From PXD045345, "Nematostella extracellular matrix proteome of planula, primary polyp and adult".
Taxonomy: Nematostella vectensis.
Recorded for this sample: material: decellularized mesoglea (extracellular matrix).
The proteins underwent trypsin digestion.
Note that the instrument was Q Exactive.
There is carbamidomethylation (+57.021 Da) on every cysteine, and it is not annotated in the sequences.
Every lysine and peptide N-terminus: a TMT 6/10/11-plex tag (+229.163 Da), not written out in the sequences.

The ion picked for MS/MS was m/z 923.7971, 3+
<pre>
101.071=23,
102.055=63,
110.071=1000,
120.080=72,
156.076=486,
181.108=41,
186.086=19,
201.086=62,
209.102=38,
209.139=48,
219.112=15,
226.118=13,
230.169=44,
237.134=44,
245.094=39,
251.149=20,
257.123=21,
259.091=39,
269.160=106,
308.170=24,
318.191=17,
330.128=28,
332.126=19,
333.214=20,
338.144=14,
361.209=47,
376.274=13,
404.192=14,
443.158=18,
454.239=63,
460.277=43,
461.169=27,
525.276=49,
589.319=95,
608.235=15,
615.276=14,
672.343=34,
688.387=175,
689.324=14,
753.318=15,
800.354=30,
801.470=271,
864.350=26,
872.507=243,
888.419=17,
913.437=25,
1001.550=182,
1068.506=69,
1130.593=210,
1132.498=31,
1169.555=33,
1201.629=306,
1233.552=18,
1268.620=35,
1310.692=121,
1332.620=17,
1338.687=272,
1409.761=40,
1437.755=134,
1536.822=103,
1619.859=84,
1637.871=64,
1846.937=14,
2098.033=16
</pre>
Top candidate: MVEVLAEEAHVVTPM[+15.9949]SEFAGQIH 0.75; alternatively MVEVLAEEAHVVTP[+15.9949]MSEFAGQIH 0.20
Protein: Vitellogenin (NEMVEDRAFT_v1g205229, A7S177) | Residues: 308-330 | Precursor neutral mass: 2768.369 Da
Fragment matches, taking the likeliest candidate: imm Q at 101.071, imm E at 102.055, imm H at 110.071, imm F at 120.080, y(1) at 156.076, internal AH-CO at 181.108, internal GQ at 186.086, internal AE at 201.086, internal AH at 209.102, internal HV-CO at 209.139, y(4)-NH3++ at 219.112, cleaved tag at 230.169, internal HV at 237.134, internal PM[+15.9949] at 245.094, y(2)-H2O at 251.149, internal AGQ at 257.123, internal EE at 259.091, y(2) at 269.160, internal AHV at 308.170, internal AEE at 330.128, internal PM[+15.9949]S at 332.126, a(1) at 333.214, internal EAH at 338.144, b(1) at 361.209, internal FAGQ at 404.192, y(4) at 454.239, b(2) at 460.277, internal PM[+15.9949]SE at 461.169, y(5) at 525.276, b(3) at 589.319, internal PM[+15.9949]SEF at 608.235, y(6) at 672.343, b(4) at 688.387, b(5) at 801.470, b(6) at 872.507, y(8) at 888.419, b(7) at 1001.550, y(10)-CH4SO at 1068.506, b(8) at 1130.593, y(10) at 1132.498, y(11)-CH4SO at 1169.555, b(9) at 1201.629, y(11) at 1233.552, y(12)-CH4SO at 1268.620, a(10) at 1310.692, y(12) at 1332.620, b(10) at 1338.687, a(11) at 1409.761, b(11) at 1437.755, b(12) at 1536.822, b(13)-H2O at 1619.859, b(13) at 1637.871, b(17) at 2098.033